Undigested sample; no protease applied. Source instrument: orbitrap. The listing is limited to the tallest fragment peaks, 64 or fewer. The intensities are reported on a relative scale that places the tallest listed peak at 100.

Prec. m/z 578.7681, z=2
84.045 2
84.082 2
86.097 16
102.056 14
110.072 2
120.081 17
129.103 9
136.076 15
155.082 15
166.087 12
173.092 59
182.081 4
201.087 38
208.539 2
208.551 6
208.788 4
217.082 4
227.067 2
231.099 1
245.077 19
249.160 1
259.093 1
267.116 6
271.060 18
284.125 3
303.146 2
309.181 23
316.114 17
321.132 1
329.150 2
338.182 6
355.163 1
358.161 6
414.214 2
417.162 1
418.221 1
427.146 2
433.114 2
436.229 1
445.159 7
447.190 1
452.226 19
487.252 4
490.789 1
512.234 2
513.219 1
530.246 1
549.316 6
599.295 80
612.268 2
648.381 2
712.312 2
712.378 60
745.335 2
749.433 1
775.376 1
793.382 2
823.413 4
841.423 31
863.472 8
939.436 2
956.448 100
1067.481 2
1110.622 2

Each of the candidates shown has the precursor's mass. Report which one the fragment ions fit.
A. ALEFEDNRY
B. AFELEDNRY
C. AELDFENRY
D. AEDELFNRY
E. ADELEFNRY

D (AEDELFNRY). Count of matched b and y ions: 4 for A, 4 for B, 5 for C, 10 for D and 6 for E.

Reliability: 99%
Explained peaks:
  956.448 y7
  599.295 y4
  712.378 y5
  173.092 a2
  201.087 b2
  841.423 y6
  245.077 int(ED)
  452.226 y3
  316.114 b3
  120.081 imm F
  86.097 imm L/I
  136.076 imm Y
  102.056 imm E
  445.159 b4
  338.182 y2
  358.161 int(DEL)
  182.081 y1
  217.082 int(ED-CO)
  823.413 y6-H2O
  1067.481 y8-H2O
  84.045 imm E-H2O
  227.067 int(ED-H2O)
  427.146 b4-H2O
  417.162 a4
  418.221 int(FNR)